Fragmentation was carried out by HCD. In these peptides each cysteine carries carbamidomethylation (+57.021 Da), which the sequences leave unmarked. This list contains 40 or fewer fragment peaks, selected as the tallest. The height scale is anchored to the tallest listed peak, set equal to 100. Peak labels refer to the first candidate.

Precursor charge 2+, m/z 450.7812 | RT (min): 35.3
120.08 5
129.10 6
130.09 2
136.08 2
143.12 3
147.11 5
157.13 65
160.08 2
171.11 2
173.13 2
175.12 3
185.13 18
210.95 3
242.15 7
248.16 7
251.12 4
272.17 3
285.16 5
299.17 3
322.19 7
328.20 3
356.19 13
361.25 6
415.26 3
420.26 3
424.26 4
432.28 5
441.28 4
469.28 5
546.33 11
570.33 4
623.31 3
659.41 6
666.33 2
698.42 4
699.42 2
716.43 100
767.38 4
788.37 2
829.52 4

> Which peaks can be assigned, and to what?
| m/z | ion |
|---|---|
| 147.11 | y1 |
| 248.16 | y2 |
| 361.25 | y3 |
| 432.28 | y4 |
| 546.33 | y5 |
| 659.41 | y6 |
| 716.43 | y7 |
| 829.52 | y8 |
| 415.26 | y8++ |
| 185.13 | b2 |
| 242.15 | b3 |
| 469.28 | b5 |
| 129.10 | y1-H2O |
| 130.09 | y1-NH3 |
| 698.42 | y7-H2O |
| 157.13 | a2 |
| 441.28 | a5 |
| 143.12 | internal LG-CO |
| 171.11 | internal LG |
| 285.16 | internal GLN |
| 299.17 | internal LNA |
| 356.19 | internal GLNA |

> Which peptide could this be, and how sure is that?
{"ALGLNALTK": "near certain, 99%"}

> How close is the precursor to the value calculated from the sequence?
Computed m/z 450.7793, giving +4.2 ppm error.

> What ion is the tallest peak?
Ion: y7. m/z: 716.43. Corresponds to the last 7 residues (GLNALTK), charge 1+.